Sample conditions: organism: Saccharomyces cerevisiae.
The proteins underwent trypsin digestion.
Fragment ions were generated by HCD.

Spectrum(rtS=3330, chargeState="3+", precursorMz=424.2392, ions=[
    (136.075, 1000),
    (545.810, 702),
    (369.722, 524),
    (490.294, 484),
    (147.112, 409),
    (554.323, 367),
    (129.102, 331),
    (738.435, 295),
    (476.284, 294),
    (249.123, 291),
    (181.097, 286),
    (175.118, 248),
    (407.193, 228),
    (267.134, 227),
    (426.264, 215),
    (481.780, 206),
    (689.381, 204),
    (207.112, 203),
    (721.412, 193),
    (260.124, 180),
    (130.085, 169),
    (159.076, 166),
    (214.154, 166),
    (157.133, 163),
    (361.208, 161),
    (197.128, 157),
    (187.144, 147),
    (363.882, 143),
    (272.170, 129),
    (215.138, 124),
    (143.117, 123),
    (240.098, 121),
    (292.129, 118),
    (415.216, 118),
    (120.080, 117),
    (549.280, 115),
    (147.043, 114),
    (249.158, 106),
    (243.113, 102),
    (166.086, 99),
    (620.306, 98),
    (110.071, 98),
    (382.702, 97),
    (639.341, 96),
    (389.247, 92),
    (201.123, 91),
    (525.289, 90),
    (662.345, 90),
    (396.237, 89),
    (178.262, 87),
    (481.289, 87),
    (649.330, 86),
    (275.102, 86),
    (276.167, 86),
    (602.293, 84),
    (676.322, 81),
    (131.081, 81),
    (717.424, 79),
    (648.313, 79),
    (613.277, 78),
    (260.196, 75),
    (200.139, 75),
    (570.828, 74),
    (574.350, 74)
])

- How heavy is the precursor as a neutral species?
  1269.696 Da, found by subtracting 1.00728 from the m/z and multiplying the difference by 3.

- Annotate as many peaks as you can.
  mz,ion
136.075,imm. Y
175.118,y1
197.128,PV internal
272.170,y2
275.102,b2-NH3
292.129,b2
361.208,y6-NH3^2+
369.722,y6^2+
426.264,y7^2+
481.780,y8-NH3^2+
490.294,y8^2+
525.289,y4-NH3
545.810,y9-NH3^2+
554.323,y9^2+
721.412,y6-NH3
738.435,y6

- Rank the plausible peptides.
  1) YQQLPVNRPR | 99%

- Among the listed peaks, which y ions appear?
  y1, y2, y6, y7, y8 and y9.